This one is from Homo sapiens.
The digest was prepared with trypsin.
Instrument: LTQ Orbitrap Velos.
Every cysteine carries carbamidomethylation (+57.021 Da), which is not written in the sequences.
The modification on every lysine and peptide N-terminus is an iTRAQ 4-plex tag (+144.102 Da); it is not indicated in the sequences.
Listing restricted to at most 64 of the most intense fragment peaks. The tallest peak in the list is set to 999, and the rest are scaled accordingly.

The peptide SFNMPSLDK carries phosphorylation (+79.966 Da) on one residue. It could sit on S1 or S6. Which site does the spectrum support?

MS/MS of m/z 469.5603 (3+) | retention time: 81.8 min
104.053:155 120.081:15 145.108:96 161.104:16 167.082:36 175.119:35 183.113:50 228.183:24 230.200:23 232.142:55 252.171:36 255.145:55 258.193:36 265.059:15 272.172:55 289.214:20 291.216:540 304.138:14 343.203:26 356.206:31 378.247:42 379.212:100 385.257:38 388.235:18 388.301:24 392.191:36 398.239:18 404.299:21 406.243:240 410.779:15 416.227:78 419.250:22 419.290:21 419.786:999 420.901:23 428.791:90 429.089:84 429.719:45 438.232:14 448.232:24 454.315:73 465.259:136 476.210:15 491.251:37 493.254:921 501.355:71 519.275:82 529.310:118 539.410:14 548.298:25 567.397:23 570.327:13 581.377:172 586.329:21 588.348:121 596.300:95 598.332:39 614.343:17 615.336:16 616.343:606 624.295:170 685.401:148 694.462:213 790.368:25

S6, not S1, is consistent with b2 at 379.212, b3 at 493.254 and b4 at 624.295. So it is S6: SFNMPS[Phospho]LDK.

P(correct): 0.99
Peaks accounted for: 493.25 -> b3; 291.22 -> y1; 406.24 -> y2; 624.30 -> b4; 104.05 -> imm. M; 685.40 -> y5-H3PO4; 465.26 -> a3; 588.35 -> y4-H3PO4; 379.21 -> b2; 596.30 -> a4; 232.14 -> b1; 392.19 -> y5(2+); 343.20 -> y5-H3PO4(2+); 790.37 -> b6-H3PO4; 388.24 -> y2-H2O; 120.08 -> imm. F; 265.06 -> PS[Phospho] internal